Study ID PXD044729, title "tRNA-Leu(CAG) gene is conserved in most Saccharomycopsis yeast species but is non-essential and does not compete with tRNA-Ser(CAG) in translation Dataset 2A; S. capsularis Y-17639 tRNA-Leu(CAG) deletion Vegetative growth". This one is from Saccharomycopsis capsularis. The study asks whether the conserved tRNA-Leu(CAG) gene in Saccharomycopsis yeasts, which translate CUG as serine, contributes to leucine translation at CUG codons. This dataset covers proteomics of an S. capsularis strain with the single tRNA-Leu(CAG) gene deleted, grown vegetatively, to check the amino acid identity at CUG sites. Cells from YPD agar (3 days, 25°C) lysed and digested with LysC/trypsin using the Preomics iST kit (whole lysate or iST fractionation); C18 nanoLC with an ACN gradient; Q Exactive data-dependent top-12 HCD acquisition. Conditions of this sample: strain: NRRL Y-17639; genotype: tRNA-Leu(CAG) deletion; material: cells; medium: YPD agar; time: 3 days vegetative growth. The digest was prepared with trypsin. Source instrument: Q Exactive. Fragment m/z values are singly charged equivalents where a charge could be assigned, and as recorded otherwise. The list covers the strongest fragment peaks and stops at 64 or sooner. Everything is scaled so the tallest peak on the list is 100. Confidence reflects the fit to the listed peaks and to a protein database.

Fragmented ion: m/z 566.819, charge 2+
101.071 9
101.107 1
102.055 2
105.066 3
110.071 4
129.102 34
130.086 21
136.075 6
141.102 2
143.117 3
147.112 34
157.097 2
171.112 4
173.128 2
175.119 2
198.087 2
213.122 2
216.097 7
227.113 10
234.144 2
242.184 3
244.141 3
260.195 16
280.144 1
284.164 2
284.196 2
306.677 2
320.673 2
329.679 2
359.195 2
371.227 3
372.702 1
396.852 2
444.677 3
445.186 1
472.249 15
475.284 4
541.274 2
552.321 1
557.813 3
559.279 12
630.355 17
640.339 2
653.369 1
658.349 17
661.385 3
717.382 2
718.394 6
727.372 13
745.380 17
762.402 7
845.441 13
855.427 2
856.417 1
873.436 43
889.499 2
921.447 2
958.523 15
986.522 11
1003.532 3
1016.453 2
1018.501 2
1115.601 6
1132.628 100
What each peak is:
147.112  y1+
260.195  y2+
475.284  y4+
661.385  y6+
889.499  y8+
244.141  b2+
472.249  b4+
559.279  b5+
280.144  b5++
658.349  b6+
329.679  b6++
745.380  b7+
873.436  b8+
986.522  b9+
129.102  y1-H2O+
130.086  y1-NH3+
242.184  y2-H2O+
371.227  y3-NH3+
227.113  b2-NH3+
541.274  b5-H2O+
640.339  b6-H2O+
320.673  b6-H2O++
727.372  b7-H2O+
855.427  b8-H2O+
856.417  b8-NH3+
630.355  a6+
717.382  a7+
845.441  a8+
958.523  a9+
557.813  precursor-H2O++
1132.628  precursor+
198.087  internal SQ-H2O
216.097  internal SQ
101.071  Q immonium
101.107  K immonium
Shortlist:
* SRIDSVSQLK [confident]
Modified residues: none | Molecular formula: C47H85N15O17 | Theoretical neutral mass: 1131.6248 Da | Matched intensity: 85% | Backbone bonds with an ion: 7 of 9 | Neutral mass: 1131.623 Da | Order not shown by the fragments: S1-R2, I3-D4